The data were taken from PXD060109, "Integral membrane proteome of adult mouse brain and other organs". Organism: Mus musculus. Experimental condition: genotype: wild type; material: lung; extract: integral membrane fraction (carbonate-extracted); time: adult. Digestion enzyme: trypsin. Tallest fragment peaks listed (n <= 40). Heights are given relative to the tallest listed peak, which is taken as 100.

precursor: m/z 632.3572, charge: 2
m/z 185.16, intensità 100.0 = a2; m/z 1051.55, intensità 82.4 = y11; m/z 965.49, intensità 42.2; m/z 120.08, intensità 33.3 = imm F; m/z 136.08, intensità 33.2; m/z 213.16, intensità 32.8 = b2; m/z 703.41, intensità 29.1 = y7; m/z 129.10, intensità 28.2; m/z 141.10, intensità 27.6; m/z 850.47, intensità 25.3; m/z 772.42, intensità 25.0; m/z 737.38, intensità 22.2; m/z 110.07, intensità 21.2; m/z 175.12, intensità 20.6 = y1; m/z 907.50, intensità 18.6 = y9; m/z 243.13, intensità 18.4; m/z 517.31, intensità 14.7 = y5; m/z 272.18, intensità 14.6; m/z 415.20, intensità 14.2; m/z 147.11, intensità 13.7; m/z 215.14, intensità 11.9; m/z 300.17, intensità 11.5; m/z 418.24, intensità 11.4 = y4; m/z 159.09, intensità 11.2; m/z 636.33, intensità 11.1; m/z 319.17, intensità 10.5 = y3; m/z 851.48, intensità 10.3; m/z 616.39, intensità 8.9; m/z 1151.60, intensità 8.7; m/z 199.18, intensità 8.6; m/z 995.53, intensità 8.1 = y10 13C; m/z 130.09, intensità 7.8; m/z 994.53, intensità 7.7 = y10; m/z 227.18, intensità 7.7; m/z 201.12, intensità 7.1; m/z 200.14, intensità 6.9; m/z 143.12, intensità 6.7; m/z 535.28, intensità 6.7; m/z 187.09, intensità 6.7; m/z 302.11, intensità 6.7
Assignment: LVGSGFSVVVGSR
Reliability: 99%
Mods: none
Theoretical neutral mass: 1262.6983 Da
Error: +1.2 ppm
Share of listed intensity explained: 47%
Bonds covered: 8 of 12
Neutral mass: 1262.700 Da
Order not fixed by the main ion series: L1-V2, G5-F6, S7-V8, G11-S12